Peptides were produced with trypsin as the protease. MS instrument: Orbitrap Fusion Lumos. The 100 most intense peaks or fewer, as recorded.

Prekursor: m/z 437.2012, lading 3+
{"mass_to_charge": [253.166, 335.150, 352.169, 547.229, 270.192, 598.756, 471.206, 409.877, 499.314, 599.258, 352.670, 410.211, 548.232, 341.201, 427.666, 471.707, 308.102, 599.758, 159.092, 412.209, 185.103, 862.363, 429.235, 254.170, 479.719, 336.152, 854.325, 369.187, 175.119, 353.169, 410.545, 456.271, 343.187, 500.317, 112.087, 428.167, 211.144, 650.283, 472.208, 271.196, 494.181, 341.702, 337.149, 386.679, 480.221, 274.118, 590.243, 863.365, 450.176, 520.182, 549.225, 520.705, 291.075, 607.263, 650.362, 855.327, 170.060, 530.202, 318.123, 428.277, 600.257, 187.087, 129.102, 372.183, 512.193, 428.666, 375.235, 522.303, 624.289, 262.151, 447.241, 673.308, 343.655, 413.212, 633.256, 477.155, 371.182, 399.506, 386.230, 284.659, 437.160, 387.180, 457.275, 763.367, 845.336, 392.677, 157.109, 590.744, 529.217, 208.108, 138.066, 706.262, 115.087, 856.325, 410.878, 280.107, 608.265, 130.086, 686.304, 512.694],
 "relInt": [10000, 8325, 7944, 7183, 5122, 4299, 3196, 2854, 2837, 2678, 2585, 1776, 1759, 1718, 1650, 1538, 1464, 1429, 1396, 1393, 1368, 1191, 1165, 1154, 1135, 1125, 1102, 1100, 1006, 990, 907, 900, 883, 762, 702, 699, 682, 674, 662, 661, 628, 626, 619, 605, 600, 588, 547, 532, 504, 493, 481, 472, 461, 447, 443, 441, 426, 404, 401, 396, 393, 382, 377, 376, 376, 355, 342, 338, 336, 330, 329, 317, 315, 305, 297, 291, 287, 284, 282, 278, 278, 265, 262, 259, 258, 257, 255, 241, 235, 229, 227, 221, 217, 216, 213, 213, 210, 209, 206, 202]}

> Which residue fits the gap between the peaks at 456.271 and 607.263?
Between the peaks lies a gap of 150.992, matching cysteine (C) with trioxidation, for which the residue mass is 150.994.

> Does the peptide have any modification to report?
Yes, the peptide bears trioxidation on C4 and carbamidomethylation on C8.

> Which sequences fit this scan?
IRWC[Trioxidation]RPDC[Carbamidomethyl]R
Posterior probability: 0.90

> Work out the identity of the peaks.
{"253.166": "b2-NH3", "335.150": "y2", "352.169": "y5^2", "547.229": "y4", "270.192": "b2", "598.756": "y8^2", "599.258": "y8^2+i", "352.670": "y5^2+i", "548.232": "y4+i", "427.666": "y6^2", "308.102": "int C[Trioxidation]R", "599.758": "y8^2+2i", "159.092": "imm(W)", "254.170": "b2-NH3+i", "336.152": "y2+i", "854.325": "y6", "369.187": "int RPD", "175.119": "y1", "353.169": "y5^2+2i", "456.271": "b3", "343.187": "int RW", "112.087": "imm(R-NH3)", "428.167": "y6^2+i", "650.283": "int RWC[Trioxidation]R", "271.196": "b2+i", "494.181": "int RWC[Trioxidation]", "274.118": "y4^2", "590.243": "b4-NH3", "450.176": "y3", "520.182": "int C[Trioxidation]RPD", "520.705": "y7^2", "607.263": "b4", "855.327": "y6+i", "530.202": "y4-NH3", "318.123": "y2-NH3", "428.277": "a3", "600.257": "y8^2+3i", "512.193": "y7-NH3^2", "428.666": "y6^2+2i", "343.655": "y5-NH3^2", "399.506": "y8^3", "457.275": "b3+i", "763.367": "b5", "157.109": "y1-H2O", "529.217": "y4-H2O", "856.325": "y6+2i", "280.107": "int C[Trioxidation]R-CO", "608.265": "b4+i", "686.304": "y5-NH3", "512.694": "y7-NH3^2+i"}